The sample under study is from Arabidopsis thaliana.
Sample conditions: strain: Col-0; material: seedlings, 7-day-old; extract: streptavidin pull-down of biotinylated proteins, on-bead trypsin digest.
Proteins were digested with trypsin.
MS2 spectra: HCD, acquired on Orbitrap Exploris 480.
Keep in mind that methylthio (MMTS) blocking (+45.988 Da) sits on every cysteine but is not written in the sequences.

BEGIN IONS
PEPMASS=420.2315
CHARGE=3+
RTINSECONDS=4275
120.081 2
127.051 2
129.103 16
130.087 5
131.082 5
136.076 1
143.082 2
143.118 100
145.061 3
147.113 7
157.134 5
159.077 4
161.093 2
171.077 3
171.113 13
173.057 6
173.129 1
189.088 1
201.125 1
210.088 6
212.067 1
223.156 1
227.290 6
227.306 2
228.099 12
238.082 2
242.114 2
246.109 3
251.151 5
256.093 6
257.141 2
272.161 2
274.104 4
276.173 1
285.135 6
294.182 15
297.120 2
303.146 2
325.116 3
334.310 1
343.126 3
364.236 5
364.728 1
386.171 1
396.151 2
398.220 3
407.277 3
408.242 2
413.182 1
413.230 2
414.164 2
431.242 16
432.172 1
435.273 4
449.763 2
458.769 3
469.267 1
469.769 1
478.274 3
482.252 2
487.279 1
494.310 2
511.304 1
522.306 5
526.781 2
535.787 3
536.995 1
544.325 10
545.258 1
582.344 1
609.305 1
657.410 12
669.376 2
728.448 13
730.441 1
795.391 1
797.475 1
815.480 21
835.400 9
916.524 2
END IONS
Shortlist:
  GLDGTSALLHFK | 0.99
Modifications: none; Formula: C57H91N15O17; Precursor error: +0.7 ppm; Matched intensity: 80%; Cleavages seen: 10 of 11; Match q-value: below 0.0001; Order not fixed by the main ion series: G1-L2
Assigned peaks: 120.081 (immonium F), 129.103 (y1-H2O+), 130.087 (y1-NH3+), 131.082 (internal GT-CO), 143.118 (a2+), 145.061 (internal DG-CO), 147.113 (y1+), 159.077 (internal GT), 161.093 (internal TS-CO), 171.077 (internal TS-H2O), 171.113 (b2+), 173.057 (internal DG), 189.088 (internal TS), 223.156 (internal LH-CO), 228.099 (internal GTS-H2O), 246.109 (internal GTS), 251.151 (internal LH), 256.093 (internal DGT-H2O), 257.141 (internal HF-CO), 272.161 (internal SAL), 274.104 (internal DGT), 276.173 (y2-H2O+), 285.135 (internal HF), 294.182 (y2+), 364.236 (internal LLH), 364.728 (y6++), 398.220 (internal LHF), 408.242 (y7++), 413.230 (y3-H2O+), 431.242 (y3+), 435.273 (internal ALLH), 449.763 (y8-H2O++), 458.769 (y8++), 478.274 (y9-H2O++), 487.279 (y9++), 511.304 (internal LLHF), 535.787 (y10-H2O++), 544.325 (y4+), 657.410 (y5+), 728.448 (y6+), 797.475 (y7-H2O+), 815.480 (y7+), 916.524 (y8+)